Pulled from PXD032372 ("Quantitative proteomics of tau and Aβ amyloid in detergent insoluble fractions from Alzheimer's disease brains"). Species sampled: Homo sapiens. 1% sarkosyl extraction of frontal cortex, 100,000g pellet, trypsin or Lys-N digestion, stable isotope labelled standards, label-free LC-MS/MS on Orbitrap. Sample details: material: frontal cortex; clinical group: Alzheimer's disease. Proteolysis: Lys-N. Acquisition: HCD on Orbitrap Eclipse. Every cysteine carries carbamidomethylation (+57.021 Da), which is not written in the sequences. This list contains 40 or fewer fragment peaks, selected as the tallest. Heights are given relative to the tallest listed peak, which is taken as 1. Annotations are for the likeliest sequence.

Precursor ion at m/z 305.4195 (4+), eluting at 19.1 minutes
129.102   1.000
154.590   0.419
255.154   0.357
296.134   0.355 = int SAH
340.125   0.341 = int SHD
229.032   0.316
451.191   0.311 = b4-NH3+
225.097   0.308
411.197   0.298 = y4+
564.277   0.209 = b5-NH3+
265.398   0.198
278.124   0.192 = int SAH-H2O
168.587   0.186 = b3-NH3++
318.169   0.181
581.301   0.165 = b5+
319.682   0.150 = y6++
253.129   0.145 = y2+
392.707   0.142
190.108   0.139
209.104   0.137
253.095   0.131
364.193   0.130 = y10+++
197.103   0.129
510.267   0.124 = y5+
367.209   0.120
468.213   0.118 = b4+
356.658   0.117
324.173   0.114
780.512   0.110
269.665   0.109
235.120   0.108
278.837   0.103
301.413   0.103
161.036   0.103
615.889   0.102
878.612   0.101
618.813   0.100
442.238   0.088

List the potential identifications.
KSHDLKVSAHP
Conf.: very high, 99%